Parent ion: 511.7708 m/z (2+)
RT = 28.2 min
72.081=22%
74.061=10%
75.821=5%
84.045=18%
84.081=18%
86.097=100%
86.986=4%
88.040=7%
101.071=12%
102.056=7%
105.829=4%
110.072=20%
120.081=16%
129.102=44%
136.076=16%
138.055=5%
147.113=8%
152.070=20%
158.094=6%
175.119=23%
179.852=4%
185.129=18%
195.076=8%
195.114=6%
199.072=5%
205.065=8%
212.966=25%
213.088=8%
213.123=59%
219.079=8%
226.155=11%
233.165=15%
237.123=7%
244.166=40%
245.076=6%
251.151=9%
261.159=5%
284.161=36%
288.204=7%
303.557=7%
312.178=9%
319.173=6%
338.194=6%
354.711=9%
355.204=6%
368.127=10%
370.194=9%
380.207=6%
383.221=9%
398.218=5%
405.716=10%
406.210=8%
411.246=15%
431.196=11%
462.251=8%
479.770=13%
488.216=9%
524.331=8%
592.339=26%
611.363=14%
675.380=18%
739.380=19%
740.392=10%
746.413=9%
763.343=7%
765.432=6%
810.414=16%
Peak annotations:
y1 +K: 147.11
y2 +P: 244.17
y5 +GYK: 592.34
y6 +M(ox): 739.38
y6^2: 370.19
y7 +A: 810.41
y7^2: 405.72
y8^2 +L: 462.25
b2 +(fo)-AL: 213.12
b3 +A: 284.16
b4 +M(ox): 431.20
b5 +G: 488.22
y1-H2O: 129.10
y2-H2O: 226.16
y6-CH4SO: 675.38
y6-CH4SO^2: 338.19
b2-H2O: 195.11
a2: 185.13
p-CH4SO^2: 479.77
int M(ox)G: 205.07
int AM(ox): 219.08
int M(ox)GY: 368.13
K-NH3 immonium: 84.08
L/I immonium: 86.10
Y immonium: 136.08
Candidate peptides:
1) (fo)-ALAM(ox)GYKPK [good, 90%]
Mods: formylation on the N-terminus and oxidation on M4
Chemical formula: C46H75N11O13S
Monoisotopic mass: 1021.5267 Da
Precursor error: +0.4 ppm
Intensity explained: 56%
Taxon: Bos taurus
Order taken from the database: Y6-K7

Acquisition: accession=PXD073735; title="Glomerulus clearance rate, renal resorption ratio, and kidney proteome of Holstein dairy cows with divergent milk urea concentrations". The sample originates from Bos taurus. Sample details: strain: German Holstein; material: kidney cortex and medulla; medium: total mixed ration, 15% crude protein. The protein sample was treated with trypsin for digestion. Acquisition was done on Q Exactive HF.